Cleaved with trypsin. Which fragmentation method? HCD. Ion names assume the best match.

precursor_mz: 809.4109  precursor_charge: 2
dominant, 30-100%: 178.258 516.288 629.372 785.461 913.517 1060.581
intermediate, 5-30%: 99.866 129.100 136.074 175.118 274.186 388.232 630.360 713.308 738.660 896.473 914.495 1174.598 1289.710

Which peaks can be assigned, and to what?
785.46 is y7, 913.52 is y8, 629.37 is y5, 1060.58 is y9, 516.29 is y4, 388.23 is y3, 175.12 is y1, 274.19 is y2

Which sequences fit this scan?
#1 DVNDNFQGVLQNVR (probable, 90%)

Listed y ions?
y1, y2, y3, y4, y5, y7, y8 and y9.

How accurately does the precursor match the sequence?
We calculate m/z 809.4026, so the error is +10.2 ppm.

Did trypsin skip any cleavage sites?
No site was missed.